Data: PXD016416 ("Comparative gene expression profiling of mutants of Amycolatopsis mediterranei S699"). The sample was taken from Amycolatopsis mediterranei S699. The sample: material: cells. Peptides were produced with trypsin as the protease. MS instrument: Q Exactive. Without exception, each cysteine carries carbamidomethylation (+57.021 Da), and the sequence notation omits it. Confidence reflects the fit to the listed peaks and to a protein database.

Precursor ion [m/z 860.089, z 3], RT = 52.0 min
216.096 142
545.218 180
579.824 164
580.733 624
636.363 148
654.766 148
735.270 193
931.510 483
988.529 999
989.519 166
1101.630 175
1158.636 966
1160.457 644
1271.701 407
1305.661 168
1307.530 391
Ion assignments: 931.510 (y8), 988.529 (y9), 1101.630 (y10), 1158.636 (y11), 579.824 (y11++), 1271.701 (y12), 636.363 (y12++), 735.270 (b6), 545.218 (b9++), 1160.457 (b10), 580.733 (b10++), 1307.530 (b11)
Assignment: GDFDHYPEQAFLGIGGLEDLEKK (highly likely, 90%)
Cleavages seen: 8 of 22 | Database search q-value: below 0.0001 | From protein: ATP synthase subunit beta (atpD, A0A9R0UD36) | Observed mass: 2577.245 Da | Order not shown by the fragments: G1-Y6, P7-Q9, G16-K23